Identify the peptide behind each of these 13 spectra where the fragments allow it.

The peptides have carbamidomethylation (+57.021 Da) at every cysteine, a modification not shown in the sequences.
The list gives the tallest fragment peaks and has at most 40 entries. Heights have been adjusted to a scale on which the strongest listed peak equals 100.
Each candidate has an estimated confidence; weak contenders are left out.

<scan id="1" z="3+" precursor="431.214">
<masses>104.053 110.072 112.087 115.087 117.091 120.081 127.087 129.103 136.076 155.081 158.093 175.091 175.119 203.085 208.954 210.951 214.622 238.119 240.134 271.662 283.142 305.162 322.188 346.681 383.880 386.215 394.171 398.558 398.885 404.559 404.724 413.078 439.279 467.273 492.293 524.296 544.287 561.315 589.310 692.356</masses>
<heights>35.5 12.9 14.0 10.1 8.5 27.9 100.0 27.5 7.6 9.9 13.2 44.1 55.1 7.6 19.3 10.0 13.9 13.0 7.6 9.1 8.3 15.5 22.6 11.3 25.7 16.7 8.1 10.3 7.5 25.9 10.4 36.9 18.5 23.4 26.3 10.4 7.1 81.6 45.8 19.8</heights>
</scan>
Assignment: RDRLPTS(ph)PNR, 0.80; RDRLPT(ph)SPNR, 0.10
The site of the modification is ambiguous.
Species: Neurospora crassa
Annotation under the best match: 112.087: immonium R-17 | 158.093: y1-17 | 175.119: y1 | 214.622: b3^2 | 386.215: y3 | 398.558: precursor-98^3 | 404.724: b7-98^2 | 524.296: b4-17

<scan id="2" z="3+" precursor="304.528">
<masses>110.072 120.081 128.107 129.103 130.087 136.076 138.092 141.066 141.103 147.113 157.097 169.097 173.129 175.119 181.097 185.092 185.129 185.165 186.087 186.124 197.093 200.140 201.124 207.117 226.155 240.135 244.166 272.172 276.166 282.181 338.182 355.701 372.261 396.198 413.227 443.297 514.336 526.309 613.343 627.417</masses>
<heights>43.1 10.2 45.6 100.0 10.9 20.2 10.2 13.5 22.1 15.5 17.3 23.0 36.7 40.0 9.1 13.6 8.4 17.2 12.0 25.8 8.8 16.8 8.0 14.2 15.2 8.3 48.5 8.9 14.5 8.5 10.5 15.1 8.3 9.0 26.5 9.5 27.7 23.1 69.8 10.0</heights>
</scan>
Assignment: ANVLAAKPK, 0.99
Elemental formula: C41H74N12O11; Calculated mass: 910.5600 Da; Bond coverage: 7 of 8; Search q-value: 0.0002; Species: Neurospora crassa
Annotation: 129.103: y1-18 | 130.087: y1-17 | 147.113: y1 | 186.087: b2 | 226.155: y2-18 | 244.166: y2 | 372.261: y3 | 443.297: y4 | 514.336: y5 | 627.417: y6

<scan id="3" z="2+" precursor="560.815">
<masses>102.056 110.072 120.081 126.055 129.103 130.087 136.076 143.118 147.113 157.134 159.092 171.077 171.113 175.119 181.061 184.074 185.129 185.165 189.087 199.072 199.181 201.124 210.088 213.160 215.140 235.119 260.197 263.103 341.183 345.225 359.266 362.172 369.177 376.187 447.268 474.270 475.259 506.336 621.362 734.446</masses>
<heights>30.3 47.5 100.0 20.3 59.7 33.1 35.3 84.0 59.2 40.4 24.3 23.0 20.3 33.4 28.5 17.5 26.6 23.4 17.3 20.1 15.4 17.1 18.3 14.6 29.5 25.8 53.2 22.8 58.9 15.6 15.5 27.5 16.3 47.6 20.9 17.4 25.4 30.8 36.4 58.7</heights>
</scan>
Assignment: ESGILDFVLK, 0.99
Elemental formula: C52H85N11O16; Calculated mass: 1119.6176 Da; Bond coverage: 6 of 9; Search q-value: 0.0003; Species: Neurospora crassa
Annotation: 102.056: a1 | 120.081: immonium F | 129.103: y1-18 | 130.087: y1-17 | 147.113: y1 | 189.087: a2 | 199.072: b2-18 | 260.197: y2 | 359.266: y3 | 362.172: int. DFV | 369.177: b4-18 | 376.187: int. LDF | 475.259: int. LDFV | 506.336: y4 | 621.362: y5 | 734.446: y6

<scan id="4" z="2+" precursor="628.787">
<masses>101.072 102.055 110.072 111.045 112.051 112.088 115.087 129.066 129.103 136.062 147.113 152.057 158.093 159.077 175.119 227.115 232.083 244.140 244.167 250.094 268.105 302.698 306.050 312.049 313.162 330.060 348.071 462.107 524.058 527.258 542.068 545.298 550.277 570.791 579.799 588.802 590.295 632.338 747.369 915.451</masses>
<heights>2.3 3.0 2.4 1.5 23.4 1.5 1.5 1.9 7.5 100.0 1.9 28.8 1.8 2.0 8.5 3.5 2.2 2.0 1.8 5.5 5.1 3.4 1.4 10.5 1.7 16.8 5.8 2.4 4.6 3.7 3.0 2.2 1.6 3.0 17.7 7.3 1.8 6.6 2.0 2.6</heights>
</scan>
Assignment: SRS(ph)VDSPSSVR, 0.98
Elemental formula: C46H82N17O22P; Calculated mass: 1255.5558 Da; Bond coverage: 5 of 10; Species: Neurospora crassa
Annotation: 112.088: immonium R-17 | 158.093: y1-17 | 175.119: y1 | 227.115: b2-17 | 244.140: b2 | 313.162: b3-98 | 527.258: b5-98 | 545.298: y5 | 579.799: precursor-98^2 | 632.338: y6 | 747.369: y7 | 915.451: y9-98

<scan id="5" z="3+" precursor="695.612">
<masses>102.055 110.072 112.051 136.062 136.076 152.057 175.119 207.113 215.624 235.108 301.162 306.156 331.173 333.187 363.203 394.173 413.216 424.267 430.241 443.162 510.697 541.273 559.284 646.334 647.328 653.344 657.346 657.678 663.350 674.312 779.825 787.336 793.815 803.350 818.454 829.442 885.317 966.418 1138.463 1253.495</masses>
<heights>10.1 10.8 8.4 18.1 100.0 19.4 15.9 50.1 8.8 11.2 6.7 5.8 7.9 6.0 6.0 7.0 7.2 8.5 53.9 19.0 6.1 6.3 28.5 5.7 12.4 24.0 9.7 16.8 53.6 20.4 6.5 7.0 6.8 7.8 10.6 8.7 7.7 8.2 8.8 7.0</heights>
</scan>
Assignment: YAPPS(ph)VHDGDYEDEPSAR, 0.99
Elemental formula: C86H122N23O36P; Calculated mass: 2083.8160 Da; Bond coverage: 10 of 17; Species: Neurospora crassa
Annotation: 102.055: immonium E | 110.072: immonium H | 136.076: immonium Y | 175.119: y1 | 207.113: a2 | 215.624: y4^2 | 235.108: b2 | 333.187: y3 | 413.216: y4-17 | 430.241: y4 | 541.273: y5-18 | 559.284: y5 | 674.312: y6 | 779.825: y14-98^2 | 803.350: y7 | 966.418: y8 | 1138.463: y10 | 1253.495: y11

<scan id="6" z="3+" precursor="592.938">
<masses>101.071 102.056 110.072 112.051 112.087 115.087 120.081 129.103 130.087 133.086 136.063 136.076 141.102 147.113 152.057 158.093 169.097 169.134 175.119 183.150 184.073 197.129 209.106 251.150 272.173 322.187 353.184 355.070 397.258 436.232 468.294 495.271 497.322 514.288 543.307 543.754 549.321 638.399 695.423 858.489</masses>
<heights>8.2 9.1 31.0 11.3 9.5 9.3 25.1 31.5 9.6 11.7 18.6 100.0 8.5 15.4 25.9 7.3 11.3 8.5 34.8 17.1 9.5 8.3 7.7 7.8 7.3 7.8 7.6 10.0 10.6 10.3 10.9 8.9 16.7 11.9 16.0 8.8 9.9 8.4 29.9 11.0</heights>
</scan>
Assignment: SGTS(ph)YGAGSAYGGIAHLK, 0.35; SGTSYGAGS(ph)AYGGIAHLK, 0.20; S(ph)GTSYGAGSAYGGIAHLK, 0.15; SGT(ph)SYGAGSAYGGIAHLK, 0.15
The site of the modification is ambiguous.
Species: Neurospora crassa
Annotation under the best match: 110.072: immonium H | 129.103: y1-18 | 130.087: y1-17 | 136.076: immonium Y | 147.113: y1 | 322.187: int. IAH | 397.258: y3 | 468.294: y4 | 638.399: y6 | 695.423: y7 | 858.489: y8

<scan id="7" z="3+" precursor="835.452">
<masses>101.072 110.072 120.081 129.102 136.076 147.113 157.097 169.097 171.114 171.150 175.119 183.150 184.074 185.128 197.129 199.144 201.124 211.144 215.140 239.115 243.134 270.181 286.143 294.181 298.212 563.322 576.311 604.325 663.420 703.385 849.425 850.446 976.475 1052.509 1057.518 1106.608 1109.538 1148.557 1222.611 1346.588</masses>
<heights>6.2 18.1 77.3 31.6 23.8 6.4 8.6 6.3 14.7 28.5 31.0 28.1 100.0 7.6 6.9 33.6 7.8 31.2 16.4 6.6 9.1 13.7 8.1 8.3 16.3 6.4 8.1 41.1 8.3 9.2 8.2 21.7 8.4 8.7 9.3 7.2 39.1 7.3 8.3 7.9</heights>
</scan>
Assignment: GVIDSVLPTISSLLGSDFVGMIQR, 0.90
Elemental formula: C111H186N28O35S; Calculated mass: 2503.3356 Da; Bond coverage: 9 of 23; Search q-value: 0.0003; Species: Neurospora crassa
Annotation: 101.072: immonium Q | 120.081: immonium F | 129.102: a2 | 157.097: b2 | 175.119: y1 | 270.181: b3 | 604.325: y5 | 703.385: y6 | 850.446: y7 | 1052.509: y9 | 1109.538: y10 | 1222.611: y11

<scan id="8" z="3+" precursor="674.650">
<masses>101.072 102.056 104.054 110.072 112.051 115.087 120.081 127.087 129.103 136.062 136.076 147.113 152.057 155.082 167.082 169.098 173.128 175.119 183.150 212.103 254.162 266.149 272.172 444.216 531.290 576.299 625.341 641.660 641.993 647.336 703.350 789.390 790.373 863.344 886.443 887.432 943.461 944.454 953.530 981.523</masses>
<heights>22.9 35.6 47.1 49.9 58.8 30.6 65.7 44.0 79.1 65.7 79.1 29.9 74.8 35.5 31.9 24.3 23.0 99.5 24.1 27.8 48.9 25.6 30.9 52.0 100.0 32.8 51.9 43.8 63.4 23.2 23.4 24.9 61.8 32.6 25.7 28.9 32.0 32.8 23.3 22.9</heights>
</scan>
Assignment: RPIS(ph)MESVVGPNGSPASTR, 0.55; RPISMES(ph)VVGPNGSPASTR, 0.35
The site of the modification is ambiguous.
Species: Neurospora crassa
Annotation under the best match: 102.056: immonium E | 104.054: immonium M | 175.119: y1 | 254.162: b2 | 266.149: y5^2 | 531.290: y5 | 641.993: precursor-98^3 | 789.390: y8 | 863.344: b7-18 | 886.443: y9 | 943.461: y10 | 981.523: b9-98

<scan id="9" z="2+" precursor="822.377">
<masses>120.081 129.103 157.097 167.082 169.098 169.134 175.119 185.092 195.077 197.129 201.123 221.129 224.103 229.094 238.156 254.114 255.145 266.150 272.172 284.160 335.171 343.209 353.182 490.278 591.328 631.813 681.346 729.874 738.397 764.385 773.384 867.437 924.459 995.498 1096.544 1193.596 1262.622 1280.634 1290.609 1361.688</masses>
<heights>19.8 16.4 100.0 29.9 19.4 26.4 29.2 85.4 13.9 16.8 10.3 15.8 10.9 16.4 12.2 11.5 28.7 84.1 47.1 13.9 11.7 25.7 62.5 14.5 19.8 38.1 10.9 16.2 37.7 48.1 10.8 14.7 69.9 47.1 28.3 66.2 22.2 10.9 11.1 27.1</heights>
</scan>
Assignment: SPVS(ph)PTAGEFTFAPR, 0.99
Elemental formula: C71H107N18O25P; Calculated mass: 1642.7392 Da; Bond coverage: 13 of 14; Species: Neurospora crassa
Annotation: 120.081: immonium F | 157.097: a2 | 167.082: b2-18 | 169.098: int. AP | 169.134: int. PV-28 | 175.119: y1 | 185.092: b2 | 197.129: int. PV | 255.145: y2-17 | 266.150: b3-18 | 272.172: y2 | 284.160: b3 | 343.209: y3 | 353.182: b4-98 | 490.278: y4 | 591.328: y5 | 631.813: y12-98^2 | 681.346: y13-98^2 | 729.874: y14-98^2 | 738.397: y6 | 773.384: precursor-98^2 | 867.437: y7 | 924.459: y8 | 995.498: y9 | 1096.544: y10 | 1193.596: y11 | 1262.622: y12-98 | 1361.688: y13-98

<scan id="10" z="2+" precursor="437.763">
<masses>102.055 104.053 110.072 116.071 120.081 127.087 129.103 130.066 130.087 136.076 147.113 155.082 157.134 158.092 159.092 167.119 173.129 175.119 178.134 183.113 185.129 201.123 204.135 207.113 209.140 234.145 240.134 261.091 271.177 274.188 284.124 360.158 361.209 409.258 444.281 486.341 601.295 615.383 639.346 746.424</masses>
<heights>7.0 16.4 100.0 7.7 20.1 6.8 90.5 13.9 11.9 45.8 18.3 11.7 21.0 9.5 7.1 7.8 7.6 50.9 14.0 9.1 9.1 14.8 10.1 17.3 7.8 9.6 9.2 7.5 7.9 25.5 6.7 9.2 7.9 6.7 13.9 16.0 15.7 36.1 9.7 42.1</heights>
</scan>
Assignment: KMEVVLR, 0.99
Elemental formula: C38H71N11O10S; Calculated mass: 873.5106 Da; Bond coverage: 4 of 6; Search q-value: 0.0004; Species: Neurospora crassa
Annotation: 102.055: immonium E | 104.053: immonium M | 158.092: y1-17 | 175.119: y1 | 271.177: y2-17 | 360.158: int. MEV | 486.341: y4 | 615.383: y5 | 746.424: y6

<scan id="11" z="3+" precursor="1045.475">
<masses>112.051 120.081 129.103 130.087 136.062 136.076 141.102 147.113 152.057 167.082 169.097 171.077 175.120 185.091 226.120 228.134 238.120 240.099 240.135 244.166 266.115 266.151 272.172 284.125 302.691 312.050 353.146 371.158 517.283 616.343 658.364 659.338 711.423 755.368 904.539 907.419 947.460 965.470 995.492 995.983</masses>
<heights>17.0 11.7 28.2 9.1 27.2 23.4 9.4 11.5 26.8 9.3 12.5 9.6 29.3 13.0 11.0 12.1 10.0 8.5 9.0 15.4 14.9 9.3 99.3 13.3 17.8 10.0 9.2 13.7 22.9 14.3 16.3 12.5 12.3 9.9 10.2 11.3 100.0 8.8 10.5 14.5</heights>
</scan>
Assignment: (ac)-ASTSPPSTSSPAAMSSTTTTATTAT(ph)AKPCIK, 0.10; (ac)-ASTSPPSTSS(ph)PAAMSSTTTTATTATAKPCIK, 0.05; (ac)-ASTSPPSTSSPAAMSSTTTTATT(ph)ATAKPCIK, 0.05; (ac)-ASTSPPSTSSPAAMSSTTTTAT(ph)TATAKPCIK, 0.05
The site of the modification is ambiguous.
Annotation under the best match: 129.103: y1-18 | 130.087: y1-17 | 147.113: y1 | 284.125: b3-18 | 371.158: b4-18 | 517.283: y4

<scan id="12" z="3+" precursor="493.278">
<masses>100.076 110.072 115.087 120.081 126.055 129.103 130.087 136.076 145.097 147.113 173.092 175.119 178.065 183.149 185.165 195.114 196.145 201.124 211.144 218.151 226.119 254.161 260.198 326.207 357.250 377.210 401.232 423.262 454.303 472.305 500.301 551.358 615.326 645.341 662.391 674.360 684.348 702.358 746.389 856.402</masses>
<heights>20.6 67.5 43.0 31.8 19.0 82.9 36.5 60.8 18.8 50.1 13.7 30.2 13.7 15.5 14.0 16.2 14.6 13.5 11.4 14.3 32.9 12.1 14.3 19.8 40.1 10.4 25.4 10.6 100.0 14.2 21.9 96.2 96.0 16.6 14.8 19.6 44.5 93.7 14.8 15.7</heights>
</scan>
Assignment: RPFVDSPQPPPLK, 0.99
Elemental formula: C69H108N18O18; Calculated mass: 1476.8089 Da; Bond coverage: 10 of 12; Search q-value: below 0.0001; Species: Neurospora crassa
Annotation: 120.081: immonium F | 129.103: y1-18 | 130.087: y1-17 | 147.113: y1 | 183.149: int. PL-28 | 195.114: int. PP | 211.144: int. PL | 226.119: int. PQ | 254.161: b2 | 260.198: y2 | 357.250: y3 | 401.232: b3 | 454.303: y4 | 472.305: a4 | 500.301: b4 | 551.358: y5 | 615.326: b5 | 662.391: y6-17 | 674.360: a6 | 684.348: b6-18 | 702.358: b6

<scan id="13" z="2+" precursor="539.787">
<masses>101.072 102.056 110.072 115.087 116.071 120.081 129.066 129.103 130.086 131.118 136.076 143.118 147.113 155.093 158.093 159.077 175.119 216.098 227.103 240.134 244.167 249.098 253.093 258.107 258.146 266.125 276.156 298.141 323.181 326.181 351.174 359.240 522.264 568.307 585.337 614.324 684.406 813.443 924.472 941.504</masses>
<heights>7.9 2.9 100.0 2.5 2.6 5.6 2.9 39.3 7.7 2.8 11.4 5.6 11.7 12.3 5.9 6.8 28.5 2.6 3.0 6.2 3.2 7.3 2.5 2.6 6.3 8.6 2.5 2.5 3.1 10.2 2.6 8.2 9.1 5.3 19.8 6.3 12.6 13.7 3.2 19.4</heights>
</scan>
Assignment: HQEVPEALR, 0.99
Elemental formula: C46H75N15O15; Calculated mass: 1077.5567 Da; Bond coverage: 6 of 8; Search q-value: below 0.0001; Species: Neurospora crassa
Annotation: 101.072: immonium Q | 102.056: immonium E | 110.072: immonium H | 158.093: y1-17 | 175.119: y1 | 227.103: int. PE | 249.098: b2-17 | 258.107: int. QE | 266.125: b2 | 298.141: int. PEA | 359.240: y3 | 568.307: y5-17 | 585.337: y5 | 684.406: y6 | 813.443: y7 | 924.472: y8-17 | 941.504: y8

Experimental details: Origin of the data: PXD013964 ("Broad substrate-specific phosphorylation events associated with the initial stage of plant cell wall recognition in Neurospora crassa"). In terms of species, the sample is from Neurospora crassa. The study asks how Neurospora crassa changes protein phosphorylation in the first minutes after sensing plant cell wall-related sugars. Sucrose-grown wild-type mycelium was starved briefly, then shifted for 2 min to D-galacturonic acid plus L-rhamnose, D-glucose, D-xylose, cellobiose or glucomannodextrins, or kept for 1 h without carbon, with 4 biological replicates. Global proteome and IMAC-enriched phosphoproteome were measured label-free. Enzyme used for proteolysis: trypsin. The mass spectrometer used for acquisition was Q Exactive.